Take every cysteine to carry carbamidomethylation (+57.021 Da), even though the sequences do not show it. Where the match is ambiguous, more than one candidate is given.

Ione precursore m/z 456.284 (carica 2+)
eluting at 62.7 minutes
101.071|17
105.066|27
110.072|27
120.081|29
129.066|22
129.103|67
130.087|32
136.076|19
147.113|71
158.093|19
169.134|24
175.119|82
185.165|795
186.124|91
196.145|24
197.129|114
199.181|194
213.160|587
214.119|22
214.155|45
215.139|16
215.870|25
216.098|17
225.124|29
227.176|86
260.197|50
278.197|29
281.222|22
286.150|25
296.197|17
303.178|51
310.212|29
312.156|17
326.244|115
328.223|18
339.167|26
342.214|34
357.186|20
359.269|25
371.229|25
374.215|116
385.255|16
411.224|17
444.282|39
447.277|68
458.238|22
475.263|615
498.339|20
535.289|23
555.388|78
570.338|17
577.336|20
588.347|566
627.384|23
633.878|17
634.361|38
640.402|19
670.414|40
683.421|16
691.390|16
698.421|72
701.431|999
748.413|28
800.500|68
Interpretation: QIDPVVLK (prob. 90%)
PTMs: none; Molecular formula: C42H74N10O12; Calculated mass: 910.5488 Da; Matched intensity: 11%; Bond coverage: 5 of 7; From protein: COMM domain-containing protein 3 (Commd3, Q63829); Protein positions: 53-60; Organism: Mus musculus; Stretches of unproven order: Q1-I2, P4-V5
Labelled peaks:
147.113 → y1
260.197 → y2
359.269 → y3
555.388 → y5
278.197 → y5(2+)
670.414 → y6
129.103 → y1-H2O
130.087 → y1-NH3
225.124 → b2-NH3
339.167 → b3-H2O
535.289 → b5-H2O
634.361 → b6-H2O
101.071 → a1
214.155 → a2
447.277 → prec-H2O(2+)
Probably mixed in: NVAELPLR, 2+, precursor 456.27. Ions: y1 175.119, b2 214.119, y3 385.255, y4 498.339, y5 627.384, y6 698.421

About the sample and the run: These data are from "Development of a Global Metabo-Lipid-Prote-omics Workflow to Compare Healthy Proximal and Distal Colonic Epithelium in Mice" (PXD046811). The sample analysed here came from Mus musculus. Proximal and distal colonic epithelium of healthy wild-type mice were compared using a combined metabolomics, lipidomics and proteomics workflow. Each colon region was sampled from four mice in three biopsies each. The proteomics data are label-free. Sample conditions: genotype: wild type; health: healthy. Proteins were proteolysed with trypsin. How were the spectra acquired? On Q Exactive HF-X, using HCD.